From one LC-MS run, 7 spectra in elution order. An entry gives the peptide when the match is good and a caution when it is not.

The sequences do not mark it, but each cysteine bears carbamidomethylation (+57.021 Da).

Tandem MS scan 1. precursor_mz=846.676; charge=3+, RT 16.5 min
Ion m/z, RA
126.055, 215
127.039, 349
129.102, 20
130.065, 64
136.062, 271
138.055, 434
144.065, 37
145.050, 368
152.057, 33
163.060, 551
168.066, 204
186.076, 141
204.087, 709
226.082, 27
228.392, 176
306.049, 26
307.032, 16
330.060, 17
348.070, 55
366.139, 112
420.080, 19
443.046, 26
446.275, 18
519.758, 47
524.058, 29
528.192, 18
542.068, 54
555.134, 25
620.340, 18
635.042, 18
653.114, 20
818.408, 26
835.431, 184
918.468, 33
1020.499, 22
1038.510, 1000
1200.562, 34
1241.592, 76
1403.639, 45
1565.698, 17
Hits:
* TN(HexNAc2Hex8)SSWLK, good, 90%
Fragment matches: y1-H2O 129.102 | HexNAc fragment 138.055 | HexNAc fragment 144.065 | HexNAc-2H2O 168.066 | HexNAc-H2O 186.076 | HexNAc 204.087 | HexHexNAc 366.139 | y3 446.275 | Y1²⁺ 519.758 | Hex2HexNAc 528.192 | y5 620.340 | Y0 835.431 | Y1 1038.510 | Y2 1241.592 | Y3 1403.639 | Y4 1565.698

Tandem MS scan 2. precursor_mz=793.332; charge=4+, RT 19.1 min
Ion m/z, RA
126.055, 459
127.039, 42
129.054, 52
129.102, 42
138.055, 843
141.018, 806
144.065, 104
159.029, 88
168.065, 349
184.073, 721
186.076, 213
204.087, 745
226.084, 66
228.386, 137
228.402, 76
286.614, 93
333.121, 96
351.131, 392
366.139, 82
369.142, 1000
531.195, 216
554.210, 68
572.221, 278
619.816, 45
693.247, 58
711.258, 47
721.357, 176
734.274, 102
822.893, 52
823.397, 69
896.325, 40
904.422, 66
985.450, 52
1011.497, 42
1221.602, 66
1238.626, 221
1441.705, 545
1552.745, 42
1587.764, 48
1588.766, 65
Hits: no peptide assigned

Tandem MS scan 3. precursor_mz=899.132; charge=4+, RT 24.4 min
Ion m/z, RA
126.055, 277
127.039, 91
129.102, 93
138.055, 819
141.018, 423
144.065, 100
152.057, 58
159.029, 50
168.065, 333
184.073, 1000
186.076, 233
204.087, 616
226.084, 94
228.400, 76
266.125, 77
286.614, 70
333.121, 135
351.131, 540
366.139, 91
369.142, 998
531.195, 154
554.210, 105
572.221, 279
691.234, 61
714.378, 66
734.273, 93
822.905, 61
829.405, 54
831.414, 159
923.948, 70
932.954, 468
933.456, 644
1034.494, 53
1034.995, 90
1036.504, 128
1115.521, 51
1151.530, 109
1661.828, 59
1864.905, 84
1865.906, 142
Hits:
* HQDLENSIVDHLNK, glycosylated (about 1931 Da of glycan, composition uncertain), taking the precursor as the M+1 isotope peak, good, 90%
Fragment matches: y1-H2O 129.102 | HexNAc fragment 138.055 | HexNAc fragment 144.065 | HexNAc-2H2O 168.065 | HexNAc-H2O 186.076 | HexNAc 204.087 | b2 266.125 | HexHexNAc 366.139 | Y0²⁺ 831.414 | Y1²⁺ 932.954 | Y1²⁺ iso1 933.456 | Y2²⁺ 1034.494 | Y2²⁺ iso1 1034.995 | b9 1036.504 | Y3²⁺ 1115.521 | b10 1151.530 | Y0 1661.828 | Y1 1864.905 | Y1 iso1 1865.906

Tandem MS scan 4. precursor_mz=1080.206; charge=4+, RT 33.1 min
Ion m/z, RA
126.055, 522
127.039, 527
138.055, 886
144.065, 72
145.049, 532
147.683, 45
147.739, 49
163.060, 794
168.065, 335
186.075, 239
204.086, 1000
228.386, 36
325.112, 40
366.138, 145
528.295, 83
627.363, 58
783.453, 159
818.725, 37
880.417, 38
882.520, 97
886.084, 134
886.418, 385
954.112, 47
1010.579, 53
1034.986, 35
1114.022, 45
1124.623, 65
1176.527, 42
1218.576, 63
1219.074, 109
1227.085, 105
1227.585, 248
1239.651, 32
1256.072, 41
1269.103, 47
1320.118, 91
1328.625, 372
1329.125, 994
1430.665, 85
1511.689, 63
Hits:
* LN(HexNAc2Hex9)GTHQTGCSSADNGAVGVVHMIK, good, 90%
Fragment matches: HexNAc fragment 138.055 | HexNAc fragment 144.065 | HexNAc-2H2O 168.065 | HexNAc-H2O 186.075 | HexNAc 204.086 | HexHexNAc 366.138 | y4 528.295 | y5 627.363 | y7 783.453 | y8 882.520 | Y1³⁺ 886.084 | Y1³⁺ iso1 886.418 | y10 1010.579 | y11 1124.623 | Y0²⁺ 1227.085 | Y0²⁺ iso1 1227.585 | y12 1239.651 | Y1²⁺ 1328.625 | Y1²⁺ iso1 1329.125

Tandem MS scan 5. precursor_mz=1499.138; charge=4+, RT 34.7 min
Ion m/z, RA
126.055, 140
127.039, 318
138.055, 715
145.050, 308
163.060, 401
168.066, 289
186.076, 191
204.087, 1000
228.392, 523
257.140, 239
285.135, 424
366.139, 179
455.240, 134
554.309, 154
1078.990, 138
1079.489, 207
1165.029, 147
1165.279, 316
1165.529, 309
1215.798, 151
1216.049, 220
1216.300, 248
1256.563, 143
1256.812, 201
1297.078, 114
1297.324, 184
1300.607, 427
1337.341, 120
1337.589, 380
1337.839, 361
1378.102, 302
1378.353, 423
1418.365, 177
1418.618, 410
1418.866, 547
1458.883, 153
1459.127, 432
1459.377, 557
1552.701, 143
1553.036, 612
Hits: unassigned

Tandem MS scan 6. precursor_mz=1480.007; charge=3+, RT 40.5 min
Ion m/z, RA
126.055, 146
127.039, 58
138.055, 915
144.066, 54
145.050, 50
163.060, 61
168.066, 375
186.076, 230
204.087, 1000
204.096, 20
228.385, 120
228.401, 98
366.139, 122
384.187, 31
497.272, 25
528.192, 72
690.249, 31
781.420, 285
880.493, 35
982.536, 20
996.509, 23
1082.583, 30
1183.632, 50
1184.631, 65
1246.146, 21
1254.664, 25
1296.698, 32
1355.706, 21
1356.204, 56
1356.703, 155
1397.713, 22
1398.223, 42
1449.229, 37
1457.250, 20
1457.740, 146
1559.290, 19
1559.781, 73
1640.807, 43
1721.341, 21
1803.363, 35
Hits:
* SPAQLSQANVTNITTTVPGHTLEK, glycosylated (about 1931 Da of glycan, composition uncertain), good, 90%
Fragment matches: HexNAc fragment 138.055 | HexNAc fragment 144.066 | HexNAc-2H2O 168.066 | HexNAc-H2O 186.076 | HexNAc 204.087 | HexHexNAc 366.139 | b4 384.187 | b5 497.272 | Hex2HexNAc 528.192 | y7 781.420 | y8 880.493 | b10 996.509 | y10 1082.583 | y11 1183.632 | y11 iso1 1184.631 | Y1²⁺ 1355.706 | Y1²⁺ iso1 1356.204 | Y1²⁺ iso2 1356.703 | Y2²⁺ 1457.250

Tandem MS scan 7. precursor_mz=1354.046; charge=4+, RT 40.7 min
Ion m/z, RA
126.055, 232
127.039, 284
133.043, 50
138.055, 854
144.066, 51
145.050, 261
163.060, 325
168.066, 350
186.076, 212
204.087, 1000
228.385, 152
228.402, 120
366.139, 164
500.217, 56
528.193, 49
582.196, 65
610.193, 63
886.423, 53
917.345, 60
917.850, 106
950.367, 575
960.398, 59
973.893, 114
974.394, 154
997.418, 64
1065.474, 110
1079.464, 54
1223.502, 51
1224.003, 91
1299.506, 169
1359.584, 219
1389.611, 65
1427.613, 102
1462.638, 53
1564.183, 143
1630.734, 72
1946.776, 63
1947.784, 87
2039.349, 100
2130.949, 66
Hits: unknown

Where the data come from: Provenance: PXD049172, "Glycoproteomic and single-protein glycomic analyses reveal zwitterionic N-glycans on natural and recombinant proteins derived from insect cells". The study covers Spodoptera frugiperda and Trichoplusia ni. Sf9 cells grown 4 days in plain IPL-41 medium, lysed in urea, reduced, alkylated and trypsin-digested; C18-SPE cleanup, then IP-HILIC (TSK-Amide 80) glycopeptide fractionation; data-dependent nanoLC-ESI-MS/MS on an Orbitrap Exploris 480. Conditions of this sample: strain: Sf9; material: whole cell lysate; medium: IPL-41 medium without additives; time: 4 days; extract: tryptic glycopeptides, IP-HILIC enriched; fraction: IP-HILIC fraction 37. Digestion enzyme: trypsin. The instrument in this experiment was Orbitrap Exploris 480.